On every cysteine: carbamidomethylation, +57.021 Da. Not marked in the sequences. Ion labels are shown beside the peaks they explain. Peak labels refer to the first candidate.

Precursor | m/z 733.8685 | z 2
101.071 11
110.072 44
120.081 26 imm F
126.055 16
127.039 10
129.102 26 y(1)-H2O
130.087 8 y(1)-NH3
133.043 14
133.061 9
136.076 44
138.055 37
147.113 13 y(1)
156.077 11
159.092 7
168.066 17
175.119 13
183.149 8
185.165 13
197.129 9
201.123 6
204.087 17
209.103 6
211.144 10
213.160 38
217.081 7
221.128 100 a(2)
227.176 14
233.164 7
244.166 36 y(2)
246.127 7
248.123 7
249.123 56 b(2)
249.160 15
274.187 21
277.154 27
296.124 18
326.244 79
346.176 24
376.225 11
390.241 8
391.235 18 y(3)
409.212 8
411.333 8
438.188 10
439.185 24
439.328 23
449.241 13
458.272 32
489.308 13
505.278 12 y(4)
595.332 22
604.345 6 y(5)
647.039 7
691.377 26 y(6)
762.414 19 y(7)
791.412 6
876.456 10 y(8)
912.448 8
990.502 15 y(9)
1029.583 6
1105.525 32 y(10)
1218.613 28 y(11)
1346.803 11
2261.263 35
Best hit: TFLDNNASVNFPK
Estimated confidence: 0.99
Could also be: -
Formula: C66H99N17O21
Theoretical neutral mass: 1465.7201 Da
Precursor error: +1.6 ppm
Matched intensity: 35%
Cleavages seen: 11 of 12
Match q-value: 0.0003
Protein's organism: Nematostella vectensis
Observed mass: 1465.722 Da

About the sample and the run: The sample originates from Nematostella vectensis. Enzyme used for proteolysis: trypsin. MS used: Q Exactive. Where isotope peaks gave a fragment's charge, it was converted to its singly charged m/z.